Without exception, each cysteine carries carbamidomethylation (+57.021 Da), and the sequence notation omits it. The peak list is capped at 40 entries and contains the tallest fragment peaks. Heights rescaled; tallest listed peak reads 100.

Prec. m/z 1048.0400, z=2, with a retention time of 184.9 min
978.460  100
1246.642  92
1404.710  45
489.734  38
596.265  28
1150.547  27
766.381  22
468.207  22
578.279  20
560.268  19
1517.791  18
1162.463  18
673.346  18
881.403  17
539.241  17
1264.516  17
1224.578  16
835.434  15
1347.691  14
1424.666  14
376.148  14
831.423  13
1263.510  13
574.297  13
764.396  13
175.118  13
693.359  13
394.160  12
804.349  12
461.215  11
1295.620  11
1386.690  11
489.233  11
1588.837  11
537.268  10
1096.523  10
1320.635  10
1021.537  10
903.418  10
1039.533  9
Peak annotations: 537.268 -> y4+, 693.359 -> y6+, 764.396 -> y7+, 835.434 -> y8+, 1021.537 -> y10+, 1246.642 -> y13+, 1347.691 -> y14+, 1404.710 -> y15+, 1517.791 -> y16+, 1588.837 -> y17+, 394.160 -> b3+, 578.279 -> b5+, 1386.690 -> y15-H2O+, 376.148 -> b3-H2O+, 489.233 -> b4-H2O+, 560.268 -> b5-H2O+, 673.346 -> b6-H2O+, 831.423 -> b8-H2O+, 1039.533 -> p-NH3++
What it could be:
- ETYLALGTPGASVAAGVNLM(diox)K: strong
Theoretical neutral mass: 2094.0667 Da | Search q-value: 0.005 | Residues whose order the peaks leave open: E1-Y3, P9-A11, S12-V13, G16-V17, N18-K21

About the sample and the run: The sample: organism: Synechococcus; treatment: cyanophage infection. Protease for the digest: trypsin. MS/MS on Q Exactive, fragmentation by HCD.